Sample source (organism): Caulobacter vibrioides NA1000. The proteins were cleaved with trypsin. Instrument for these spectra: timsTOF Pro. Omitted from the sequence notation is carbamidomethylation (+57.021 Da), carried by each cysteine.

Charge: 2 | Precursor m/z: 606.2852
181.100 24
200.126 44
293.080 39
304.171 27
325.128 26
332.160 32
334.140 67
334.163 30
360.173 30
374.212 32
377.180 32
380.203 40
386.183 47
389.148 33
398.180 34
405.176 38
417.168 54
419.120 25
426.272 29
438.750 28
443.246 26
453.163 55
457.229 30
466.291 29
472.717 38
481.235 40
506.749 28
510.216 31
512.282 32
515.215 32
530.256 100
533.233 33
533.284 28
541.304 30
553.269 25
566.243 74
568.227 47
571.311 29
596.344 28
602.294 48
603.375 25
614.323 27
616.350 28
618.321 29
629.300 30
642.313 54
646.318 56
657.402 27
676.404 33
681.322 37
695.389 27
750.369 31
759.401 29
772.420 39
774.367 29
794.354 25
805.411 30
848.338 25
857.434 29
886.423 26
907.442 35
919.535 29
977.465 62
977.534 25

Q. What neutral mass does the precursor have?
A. In daltons, 1210.556, from (m/z − 1.00728) × 2.

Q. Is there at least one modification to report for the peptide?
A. Yes. Reportable: oxidation on M9.

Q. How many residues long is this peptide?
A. 12 residues long.

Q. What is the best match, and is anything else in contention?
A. FDAAGAILM(+15.99)ASE
Probability correct: 99%

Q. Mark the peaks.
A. b3 (334.14), a4 (377.18), b4 (405.18), y4 (453.16), b6 (533.23), y5 (566.24), a7 (618.32), b7 (646.32), y7 (750.37), b8 (759.40), b10 (977.47)

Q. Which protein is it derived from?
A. Isovaleryl-CoA dehydrogenase, mitochondrial (CCNA_02254, A0A0H3C9D3), residues 320 to 331.